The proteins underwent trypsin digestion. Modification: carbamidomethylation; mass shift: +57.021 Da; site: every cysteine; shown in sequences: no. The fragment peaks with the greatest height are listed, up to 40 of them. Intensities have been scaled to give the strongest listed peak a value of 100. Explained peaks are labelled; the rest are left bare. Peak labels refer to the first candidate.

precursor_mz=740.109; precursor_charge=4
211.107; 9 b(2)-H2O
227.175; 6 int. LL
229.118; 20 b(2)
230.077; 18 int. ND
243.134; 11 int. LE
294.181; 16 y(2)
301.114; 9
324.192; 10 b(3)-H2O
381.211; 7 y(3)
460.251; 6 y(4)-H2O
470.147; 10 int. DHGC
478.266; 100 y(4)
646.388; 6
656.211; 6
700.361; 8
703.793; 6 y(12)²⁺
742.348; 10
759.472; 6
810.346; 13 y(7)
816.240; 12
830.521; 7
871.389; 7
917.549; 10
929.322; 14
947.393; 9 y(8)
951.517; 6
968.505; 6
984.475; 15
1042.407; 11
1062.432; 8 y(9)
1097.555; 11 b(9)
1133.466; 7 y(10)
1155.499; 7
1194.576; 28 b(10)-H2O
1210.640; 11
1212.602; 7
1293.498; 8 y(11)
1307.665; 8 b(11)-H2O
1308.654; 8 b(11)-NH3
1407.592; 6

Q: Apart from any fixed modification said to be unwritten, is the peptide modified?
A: No modifications to list.

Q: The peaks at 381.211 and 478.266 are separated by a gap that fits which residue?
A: The two peaks differ by 97.055; this matches proline (P), residue mass 97.053.

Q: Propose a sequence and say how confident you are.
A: EVLENLRENDLLILCADHGCDPSFK [98%]

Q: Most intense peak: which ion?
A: It is y(4) at m/z 478.266: the last 4 residues (PSFK), charge 1+.

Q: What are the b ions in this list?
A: b2 and b9.